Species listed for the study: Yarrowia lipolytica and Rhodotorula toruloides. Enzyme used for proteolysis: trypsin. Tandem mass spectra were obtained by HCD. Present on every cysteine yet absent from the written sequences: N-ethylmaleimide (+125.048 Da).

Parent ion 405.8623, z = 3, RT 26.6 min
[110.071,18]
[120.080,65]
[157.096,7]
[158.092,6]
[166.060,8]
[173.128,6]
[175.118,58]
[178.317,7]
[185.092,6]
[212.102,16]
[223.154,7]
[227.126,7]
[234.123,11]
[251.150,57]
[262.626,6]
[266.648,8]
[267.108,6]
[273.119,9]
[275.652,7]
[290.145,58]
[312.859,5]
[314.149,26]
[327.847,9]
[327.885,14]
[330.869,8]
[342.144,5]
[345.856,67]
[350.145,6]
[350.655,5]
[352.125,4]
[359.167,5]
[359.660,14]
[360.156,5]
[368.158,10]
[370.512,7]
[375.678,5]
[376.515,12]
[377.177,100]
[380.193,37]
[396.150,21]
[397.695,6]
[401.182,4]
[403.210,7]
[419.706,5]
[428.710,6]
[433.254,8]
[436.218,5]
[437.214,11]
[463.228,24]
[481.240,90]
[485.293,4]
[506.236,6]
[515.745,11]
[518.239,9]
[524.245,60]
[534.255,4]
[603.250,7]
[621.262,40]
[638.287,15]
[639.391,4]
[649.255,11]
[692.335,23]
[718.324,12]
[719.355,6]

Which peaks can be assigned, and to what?
175.12: y1 +R, 290.15: y2 +D, 377.18: y3 +S, 524.25: y4 +F, 262.63: y4++, 638.29: y5 +N, 251.15: b2 +LH, 380.19: b3 +E, 481.24: b4 +T, 692.34: b6 +PN, 158.09: y1-NH3, 273.12: y2-NH3, 359.17: y3-H2O, 506.24: y4-H2O, 621.26: y5-NH3, 359.66: y6-NH3++, 463.23: b4-H2O, 223.15: a2, 212.10: PN internal, 267.11: HE internal, 350.15: HET-H2O internal, 368.16: HET internal, 110.07: imm. H, 120.08: imm. F

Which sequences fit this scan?
LHETPNFSDR
Confidence in the match: 0.99